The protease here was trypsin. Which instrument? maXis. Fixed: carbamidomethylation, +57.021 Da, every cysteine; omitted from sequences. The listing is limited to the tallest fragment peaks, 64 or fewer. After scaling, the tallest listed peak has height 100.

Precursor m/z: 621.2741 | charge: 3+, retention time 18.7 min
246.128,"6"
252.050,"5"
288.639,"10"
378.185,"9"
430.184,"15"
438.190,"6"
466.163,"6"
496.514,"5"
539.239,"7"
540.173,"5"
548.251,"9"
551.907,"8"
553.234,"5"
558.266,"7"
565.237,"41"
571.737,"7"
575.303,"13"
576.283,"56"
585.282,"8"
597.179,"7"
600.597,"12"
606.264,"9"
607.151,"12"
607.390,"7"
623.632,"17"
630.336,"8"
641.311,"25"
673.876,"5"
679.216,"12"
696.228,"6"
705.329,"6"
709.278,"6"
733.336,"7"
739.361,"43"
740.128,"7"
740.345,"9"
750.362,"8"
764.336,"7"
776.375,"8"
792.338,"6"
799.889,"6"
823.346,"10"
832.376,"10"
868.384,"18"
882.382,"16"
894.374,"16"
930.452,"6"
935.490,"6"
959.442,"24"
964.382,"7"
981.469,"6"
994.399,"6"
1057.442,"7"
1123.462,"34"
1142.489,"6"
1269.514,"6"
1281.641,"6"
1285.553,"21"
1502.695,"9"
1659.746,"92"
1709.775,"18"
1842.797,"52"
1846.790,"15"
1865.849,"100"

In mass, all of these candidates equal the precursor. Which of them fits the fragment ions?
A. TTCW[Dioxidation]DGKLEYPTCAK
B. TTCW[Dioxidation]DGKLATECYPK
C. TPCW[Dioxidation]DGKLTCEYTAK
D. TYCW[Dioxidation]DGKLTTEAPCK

Choice A, TTCW[Dioxidation]DGKLEYPTCAK.

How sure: 85%
Fragment ions:
| m/z | ion |
|---|---|
| 378.185 | y3 |
| 576.283 | y5 |
| 288.639 | y5++ |
| 868.384 | y7 |
| 981.469 | y8 |
| 641.311 | y11++ |
| 1659.746 | y13 |
| 696.228 | b5 |
| 1123.462 | b9 |
| 558.266 | y5-H2O |
| 553.234 | b9-H2O++ |
| 1269.514 | b10-NH3 |